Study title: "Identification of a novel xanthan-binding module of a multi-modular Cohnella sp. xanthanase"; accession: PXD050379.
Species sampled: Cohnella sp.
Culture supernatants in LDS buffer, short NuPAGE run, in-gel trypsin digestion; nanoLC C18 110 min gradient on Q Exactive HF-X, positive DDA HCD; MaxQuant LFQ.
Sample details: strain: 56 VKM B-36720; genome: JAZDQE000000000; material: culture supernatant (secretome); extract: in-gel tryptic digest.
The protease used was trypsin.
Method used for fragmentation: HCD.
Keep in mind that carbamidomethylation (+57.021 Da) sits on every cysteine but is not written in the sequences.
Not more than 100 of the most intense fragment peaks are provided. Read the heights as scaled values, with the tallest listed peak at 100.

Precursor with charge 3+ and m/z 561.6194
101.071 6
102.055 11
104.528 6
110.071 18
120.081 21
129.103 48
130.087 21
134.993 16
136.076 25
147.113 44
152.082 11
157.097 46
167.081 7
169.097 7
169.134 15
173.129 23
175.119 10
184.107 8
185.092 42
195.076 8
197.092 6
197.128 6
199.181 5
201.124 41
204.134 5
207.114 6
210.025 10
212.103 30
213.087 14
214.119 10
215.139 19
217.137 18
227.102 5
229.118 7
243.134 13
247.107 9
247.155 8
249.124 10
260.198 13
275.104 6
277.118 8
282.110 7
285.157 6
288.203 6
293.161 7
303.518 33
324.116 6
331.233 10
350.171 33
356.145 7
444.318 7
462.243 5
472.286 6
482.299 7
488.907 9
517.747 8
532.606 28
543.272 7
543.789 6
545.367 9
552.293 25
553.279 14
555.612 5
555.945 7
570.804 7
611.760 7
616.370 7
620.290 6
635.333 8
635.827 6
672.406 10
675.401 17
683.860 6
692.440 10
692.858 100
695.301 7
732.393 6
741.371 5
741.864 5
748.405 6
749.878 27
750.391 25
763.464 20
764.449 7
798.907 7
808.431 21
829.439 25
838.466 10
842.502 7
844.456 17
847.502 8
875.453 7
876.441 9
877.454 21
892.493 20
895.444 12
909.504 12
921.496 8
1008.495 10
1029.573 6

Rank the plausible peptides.
SPNPEEHEAFTLAIK
Probability: 99%

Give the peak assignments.
102.06 is Imm-E, 110.07 is Imm-H, 120.08 is Imm-F, 129.10 is y1-H2O, 130.09 is y1-NH3, 147.11 is y1, 157.10 is a2, 167.08 is b2-H2O, 185.09 is b2, 260.20 is y2, 282.11 is b3-NH3, 331.23 is y3, 356.15 is int PEE, 444.32 is y4, 462.24 is y12³⁺, 532.61 is y14³⁺, 545.37 is y5, 555.61 is prec-H2O³⁺, 555.95 is prec-NH3³⁺, 570.80 is y10-H2O²⁺, 611.76 is b11-NH3²⁺, 635.33 is y11-H2O²⁺, 635.83 is y11-NH3²⁺, 675.40 is y6-NH3, 683.86 is y12-H2O²⁺, 692.44 is y6, 692.86 is y12²⁺, 741.37 is y13-NH3²⁺, 749.88 is y13²⁺, 763.46 is y7, 1029.57 is y9